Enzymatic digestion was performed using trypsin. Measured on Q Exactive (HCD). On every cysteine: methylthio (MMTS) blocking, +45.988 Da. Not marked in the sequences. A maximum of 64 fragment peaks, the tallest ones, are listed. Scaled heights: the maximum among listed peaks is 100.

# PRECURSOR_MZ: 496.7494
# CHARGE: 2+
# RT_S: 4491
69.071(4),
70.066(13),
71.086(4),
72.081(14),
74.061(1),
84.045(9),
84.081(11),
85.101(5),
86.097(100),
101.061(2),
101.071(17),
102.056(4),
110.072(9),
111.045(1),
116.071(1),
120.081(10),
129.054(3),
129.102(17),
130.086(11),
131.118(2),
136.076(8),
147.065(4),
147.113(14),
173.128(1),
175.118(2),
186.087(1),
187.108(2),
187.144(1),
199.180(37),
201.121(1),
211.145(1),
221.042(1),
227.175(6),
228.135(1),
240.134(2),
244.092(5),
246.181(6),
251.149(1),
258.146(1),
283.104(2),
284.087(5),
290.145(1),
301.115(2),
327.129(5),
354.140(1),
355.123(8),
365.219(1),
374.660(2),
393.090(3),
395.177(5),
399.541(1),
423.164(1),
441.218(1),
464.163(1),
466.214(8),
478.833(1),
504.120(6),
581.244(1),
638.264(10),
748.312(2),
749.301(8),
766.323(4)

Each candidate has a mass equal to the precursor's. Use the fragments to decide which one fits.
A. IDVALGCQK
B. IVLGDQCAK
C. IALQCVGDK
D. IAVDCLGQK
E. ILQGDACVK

Best fit: E
b and y ions that find a matching peak: 1 for A, 1 for B, 1 for C, 1 for D and 8 for E.

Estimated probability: 99%
Ions assigned: 86.097 immonium L/I; 199.180 a2; 101.071 immonium Q; 129.102 y1-H2O; 147.113 y1; 72.081 immonium V; 84.081 immonium K-NH3; 130.086 y1-NH3; 638.264 y6; 84.045 immonium Q-NH3; 749.301 y7-NH3; 466.214 y4; 246.181 y2; 227.175 b2; 395.177 y3; 244.092 int. GDA; 766.323 y7; 393.090 int. GDAC; 301.115 int. QGD; 374.660 y7-H2O 2+; 748.312 y7-H2O; 221.042 int. AC; 186.087 int. QG; 581.244 y5